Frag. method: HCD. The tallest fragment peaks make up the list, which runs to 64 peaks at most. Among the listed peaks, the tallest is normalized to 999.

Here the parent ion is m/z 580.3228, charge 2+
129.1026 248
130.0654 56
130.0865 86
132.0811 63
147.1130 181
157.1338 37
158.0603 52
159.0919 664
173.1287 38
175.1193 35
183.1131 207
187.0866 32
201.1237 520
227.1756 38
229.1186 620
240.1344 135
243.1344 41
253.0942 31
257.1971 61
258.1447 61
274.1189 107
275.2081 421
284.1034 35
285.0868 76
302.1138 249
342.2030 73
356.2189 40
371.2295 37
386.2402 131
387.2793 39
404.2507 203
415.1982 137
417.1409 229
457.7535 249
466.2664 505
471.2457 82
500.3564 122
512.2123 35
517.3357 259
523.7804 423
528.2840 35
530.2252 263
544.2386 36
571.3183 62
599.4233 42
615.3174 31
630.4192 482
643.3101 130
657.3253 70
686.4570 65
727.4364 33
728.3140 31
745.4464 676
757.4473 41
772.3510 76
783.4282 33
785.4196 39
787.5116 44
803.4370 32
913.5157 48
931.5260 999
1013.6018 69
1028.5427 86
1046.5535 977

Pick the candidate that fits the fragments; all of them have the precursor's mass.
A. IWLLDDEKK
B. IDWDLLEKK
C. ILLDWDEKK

It is B, IDWDLLEKK. Looking at matched b and y ions, we get 5 for A, 14 for B and 6 for C.

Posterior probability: 99%
Interpreted peaks: 147.1130 y1, 275.2081 y2, 404.2507 y3, 517.3357 y4, 630.4192 y5, 745.4464 y6, 931.5260 y7, 466.2664 y7++, 1046.5535 y8, 523.7804 y8++, 229.1186 b2, 415.1982 b3, 530.2252 b4, 643.3101 b5, 129.1026 y1-H2O, 130.0865 y1-NH3, 257.1971 y2-H2O, 386.2402 y3-H2O, 727.4364 y6-H2O, 913.5157 y7-H2O, 457.7535 y7-NH3++, 1028.5427 y8-H2O, 512.2123 b4-H2O, 201.1237 a2, 615.3174 a5, 571.3183 precursor-H2O++, 227.1756 LL internal, 240.1344 EK-H2O internal, 243.1344 LE internal, 258.1447 EK internal, 274.1189 DW-CO internal, 302.1138 DW internal, 342.2030 DLL internal, 356.2189 LLE internal, 371.2295 LEK internal, 417.1409 DWD internal, 471.2457 DLLE internal, 528.2840 WDLL internal, 159.0919 immonium W